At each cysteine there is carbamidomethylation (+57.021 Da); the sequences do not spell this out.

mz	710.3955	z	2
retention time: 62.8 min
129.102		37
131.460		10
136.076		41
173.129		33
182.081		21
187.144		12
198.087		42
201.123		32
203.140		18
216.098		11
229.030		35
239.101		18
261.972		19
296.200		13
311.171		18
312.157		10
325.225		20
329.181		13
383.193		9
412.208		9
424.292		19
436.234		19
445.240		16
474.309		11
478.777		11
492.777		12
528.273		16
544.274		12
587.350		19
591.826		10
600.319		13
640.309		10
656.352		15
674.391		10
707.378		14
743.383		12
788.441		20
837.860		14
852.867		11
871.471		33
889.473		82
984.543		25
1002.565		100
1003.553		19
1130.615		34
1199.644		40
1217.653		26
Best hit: KPVVYSNTIQSLA
Chance of being right: 99%
Molecular formula: C64H106N16O20
Share of listed intensity explained: 66%
Bonds covered: 9 of 12
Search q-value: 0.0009
Taxon: Homo sapiens
Termini: one end was not made by the enzyme
Stretches of unproven order: K1-V3, L12-A13
Peak identities: 136.076 imm Y, 173.129 SL-CO internal, 198.087 NT-H2O internal, 201.123 SL internal, 203.140 y2, 216.098 NT internal, 296.200 PVV internal, 325.225 b3, 329.181 b6-NH3++, 424.292 b4, 436.234 b8-H2O++, 445.240 b8++, 492.777 b9-H2O++, 587.350 b5, 600.319 b11-H2O++, 674.391 b6, 788.441 b7, 871.471 b8-H2O, 889.473 b8, 984.543 b9-H2O, 1002.565 b9, 1130.615 b10, 1199.644 b11-H2O, 1217.653 b11

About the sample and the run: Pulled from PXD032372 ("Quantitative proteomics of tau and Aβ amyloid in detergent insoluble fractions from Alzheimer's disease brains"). Sample origin: Homo sapiens. Experimental condition: material: frontal cortex; clinical group: Alzheimer's disease. Digestion enzyme: Lys-N. Instrument: Orbitrap Eclipse, HCD.